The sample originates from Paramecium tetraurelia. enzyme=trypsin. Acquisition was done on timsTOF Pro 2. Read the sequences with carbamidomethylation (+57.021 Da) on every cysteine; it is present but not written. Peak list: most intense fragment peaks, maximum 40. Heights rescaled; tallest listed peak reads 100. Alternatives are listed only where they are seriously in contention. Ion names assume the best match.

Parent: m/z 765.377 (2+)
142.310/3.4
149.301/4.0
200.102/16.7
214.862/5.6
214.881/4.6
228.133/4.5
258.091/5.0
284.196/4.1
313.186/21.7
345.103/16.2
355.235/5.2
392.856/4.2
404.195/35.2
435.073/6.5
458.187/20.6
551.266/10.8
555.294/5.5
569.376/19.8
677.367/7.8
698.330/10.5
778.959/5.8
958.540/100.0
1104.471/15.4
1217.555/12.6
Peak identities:
y3	404.195
y4	551.266
y5	698.330
y9	1104.471
y10	1217.555
b3	200.102
b4	313.186
int(GLI)	284.196
int(AGLI)	355.235
Proposed sequence: AAGLIGDAYFFPCK
Confidence: probable, 90%
Molecular formula: C72H104N16O19S
Calculated mass: 1528.7384 Da
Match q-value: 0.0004